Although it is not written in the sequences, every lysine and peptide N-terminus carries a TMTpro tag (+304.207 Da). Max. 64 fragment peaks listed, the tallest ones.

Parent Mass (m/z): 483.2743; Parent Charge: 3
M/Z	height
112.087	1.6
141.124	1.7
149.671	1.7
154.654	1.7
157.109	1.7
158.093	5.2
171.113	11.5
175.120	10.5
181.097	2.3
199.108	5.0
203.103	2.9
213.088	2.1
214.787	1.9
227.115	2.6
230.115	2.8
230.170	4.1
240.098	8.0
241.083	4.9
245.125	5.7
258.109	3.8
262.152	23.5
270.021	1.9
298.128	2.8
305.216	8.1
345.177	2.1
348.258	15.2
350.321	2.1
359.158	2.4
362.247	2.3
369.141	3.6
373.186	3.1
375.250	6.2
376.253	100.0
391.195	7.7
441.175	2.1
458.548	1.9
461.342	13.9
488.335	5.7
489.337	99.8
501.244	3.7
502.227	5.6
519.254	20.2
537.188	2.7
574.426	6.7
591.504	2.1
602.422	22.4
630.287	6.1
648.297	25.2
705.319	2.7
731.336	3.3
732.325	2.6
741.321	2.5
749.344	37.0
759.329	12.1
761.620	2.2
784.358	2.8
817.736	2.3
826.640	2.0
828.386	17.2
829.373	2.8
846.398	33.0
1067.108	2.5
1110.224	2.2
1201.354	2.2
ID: ALLPTEQESR
Estimated confidence: very high, 99%
Runners-up: none in contention
Modifications: only the fixed ones
Formula: C56[13C]7H107N15[15N]2O21
Calculated mass: 1446.8003 Da
Mass error: +0.5 ppm
Cleavages seen: 9 of 9
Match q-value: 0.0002
Protein: PHD finger protein 24 (Phf24, Q80TL4)
Protein positions: 360-369
Precursor neutral mass: 1446.801 Da
Order not fixed by the main ion series: none
Annotation: 112.087 [imm. R-NH3] | 157.109 [y(1)-H2O+] | 158.093 [y(1)-NH3+] | 171.113 [internal PT-CO] | 175.120 [y(1)+] | 181.097 [internal PT-H2O] | 199.108 [internal PT] | 230.115 [internal EQ-CO] | 240.098 [internal EQ-H2O] | 245.125 [y(2)-NH3+] | 258.109 [internal EQ] | 262.152 [y(2)+] | 305.216 [whole tag] | 348.258 [a(1)+] | 359.158 [internal TEQ] | 373.186 [y(3)-H2O+] | 376.253 [b(1)+] | 391.195 [y(3)+] | 461.342 [a(2)+] | 489.337 [b(2)+] | 501.244 [y(4)-H2O+] | 502.227 [y(4)-NH3+] | 519.254 [y(4)+] | 574.426 [a(3)+] | 602.422 [b(3)+] | 630.287 [y(5)-H2O+] | 648.297 [y(5)+] | 731.336 [y(6)-H2O+] | 732.325 [y(6)-NH3+] | 749.344 [y(6)+] | 828.386 [y(7)-H2O+] | 829.373 [y(7)-NH3+] | 846.398 [y(7)+]

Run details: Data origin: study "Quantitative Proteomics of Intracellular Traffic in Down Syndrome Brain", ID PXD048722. The sample analysed here came from Mus musculus. Digestion: trypsin. The spectra were recorded on Orbitrap Fusion.